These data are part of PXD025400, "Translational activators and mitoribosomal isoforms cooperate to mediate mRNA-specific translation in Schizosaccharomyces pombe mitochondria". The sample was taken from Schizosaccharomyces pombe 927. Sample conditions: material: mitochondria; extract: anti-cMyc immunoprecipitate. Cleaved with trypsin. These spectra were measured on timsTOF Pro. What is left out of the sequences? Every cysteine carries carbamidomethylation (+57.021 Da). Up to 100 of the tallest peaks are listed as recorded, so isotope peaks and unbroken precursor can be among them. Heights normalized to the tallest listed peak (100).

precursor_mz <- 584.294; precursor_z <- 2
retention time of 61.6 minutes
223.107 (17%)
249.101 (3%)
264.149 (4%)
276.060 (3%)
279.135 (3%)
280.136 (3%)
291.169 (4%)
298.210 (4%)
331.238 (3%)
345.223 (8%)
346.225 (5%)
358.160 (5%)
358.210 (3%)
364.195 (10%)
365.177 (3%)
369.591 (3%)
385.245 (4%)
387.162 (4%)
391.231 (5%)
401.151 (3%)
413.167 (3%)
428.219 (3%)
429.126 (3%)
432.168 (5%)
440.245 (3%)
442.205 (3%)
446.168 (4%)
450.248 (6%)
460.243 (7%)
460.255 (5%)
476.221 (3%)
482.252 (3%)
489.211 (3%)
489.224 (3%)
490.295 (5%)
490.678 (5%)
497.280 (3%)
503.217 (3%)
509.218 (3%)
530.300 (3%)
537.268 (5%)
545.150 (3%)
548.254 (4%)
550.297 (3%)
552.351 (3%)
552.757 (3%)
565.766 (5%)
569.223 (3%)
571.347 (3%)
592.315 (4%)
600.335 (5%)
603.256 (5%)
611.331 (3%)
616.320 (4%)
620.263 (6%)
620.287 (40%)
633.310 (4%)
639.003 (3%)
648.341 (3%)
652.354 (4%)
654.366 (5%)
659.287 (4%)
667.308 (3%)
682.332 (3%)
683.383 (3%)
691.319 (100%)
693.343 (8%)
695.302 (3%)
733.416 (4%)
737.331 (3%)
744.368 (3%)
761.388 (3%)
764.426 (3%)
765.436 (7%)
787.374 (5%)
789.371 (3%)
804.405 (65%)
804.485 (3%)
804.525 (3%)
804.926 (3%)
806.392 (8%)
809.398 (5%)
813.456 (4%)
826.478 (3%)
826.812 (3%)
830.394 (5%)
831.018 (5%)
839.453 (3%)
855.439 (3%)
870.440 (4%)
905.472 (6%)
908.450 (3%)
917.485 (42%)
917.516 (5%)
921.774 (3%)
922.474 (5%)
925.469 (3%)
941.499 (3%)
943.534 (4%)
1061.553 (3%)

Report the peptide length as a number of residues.
Residues: 10.

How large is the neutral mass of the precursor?
Using (m/z − 1.00728) × 2, the mass is 1166.573 Da.

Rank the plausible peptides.
1. SYILACDGLR | 99%

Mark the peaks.
y(3) 345.223, y(4) 460.255, y(5) 620.287, y(6) 691.319, y(7) 804.405, y(8) 917.485, y(5)-NH3 603.256, y(7)-NH3 787.374, y(8)-H2O++ 450.248, b(5)-H2O 530.300, a(2) 223.107, int(CDGL) 446.168

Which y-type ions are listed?
y3, y4, y5, y6, y7 and y8.

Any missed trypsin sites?
Missed cleavages: none.

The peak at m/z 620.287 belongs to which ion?
What appears at m/z 620.287 is y(5), namely the last 5 residues (CDGLR), charge 1+.